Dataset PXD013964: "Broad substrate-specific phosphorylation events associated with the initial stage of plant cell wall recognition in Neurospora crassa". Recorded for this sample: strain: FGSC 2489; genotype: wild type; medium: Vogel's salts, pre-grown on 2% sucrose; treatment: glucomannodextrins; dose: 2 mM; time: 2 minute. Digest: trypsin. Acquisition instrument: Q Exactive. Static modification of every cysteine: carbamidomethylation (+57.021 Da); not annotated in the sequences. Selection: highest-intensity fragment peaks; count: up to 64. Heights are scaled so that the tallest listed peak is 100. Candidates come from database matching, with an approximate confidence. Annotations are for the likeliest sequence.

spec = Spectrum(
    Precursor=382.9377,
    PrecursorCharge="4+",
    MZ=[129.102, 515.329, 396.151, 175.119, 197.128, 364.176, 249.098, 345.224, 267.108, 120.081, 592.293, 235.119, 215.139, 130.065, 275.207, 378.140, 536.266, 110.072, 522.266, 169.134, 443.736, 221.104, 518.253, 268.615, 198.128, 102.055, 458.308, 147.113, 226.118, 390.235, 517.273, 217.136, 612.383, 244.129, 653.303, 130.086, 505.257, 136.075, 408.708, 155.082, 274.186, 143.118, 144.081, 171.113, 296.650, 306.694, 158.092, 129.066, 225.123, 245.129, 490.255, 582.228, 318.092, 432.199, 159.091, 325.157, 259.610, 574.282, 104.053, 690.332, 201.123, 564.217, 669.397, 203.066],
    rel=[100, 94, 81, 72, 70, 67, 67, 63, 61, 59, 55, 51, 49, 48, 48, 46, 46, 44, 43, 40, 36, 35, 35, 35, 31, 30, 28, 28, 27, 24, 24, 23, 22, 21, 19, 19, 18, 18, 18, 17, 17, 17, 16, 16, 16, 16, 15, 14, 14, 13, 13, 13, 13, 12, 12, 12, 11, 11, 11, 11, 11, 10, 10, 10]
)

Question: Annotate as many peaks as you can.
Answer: y1 at 147.113, y2 at 275.207, y3 at 390.235, y4 at 505.257, y5 at 592.293, y5++ at 296.650, b2 at 267.108, b3 at 396.151, b4 at 582.228, y1-H2O at 129.102, y1-NH3 at 130.086, y4-H2O++ at 244.129, y5-H2O at 574.282, y7-H2O++ at 408.708, b2-H2O at 249.098, b3-H2O at 378.140, b4-H2O at 564.217, a1 at 102.055, int SDD at 318.092, immonium H at 110.072, immonium W at 159.091

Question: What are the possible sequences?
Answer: EHEWIELSDDKK - 0.99

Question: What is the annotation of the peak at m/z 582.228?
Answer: The identity of the m/z 582.228 peak is b4: the first 4 residues (EHEW), charge 1+.

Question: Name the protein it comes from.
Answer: Glycine cleavage system H protein (NCU08877, Q7S790), residues 44 to 55.

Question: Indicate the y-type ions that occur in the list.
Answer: y1, y2, y3, y4 and y5.

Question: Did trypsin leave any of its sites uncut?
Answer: 1 left uncut: after K11.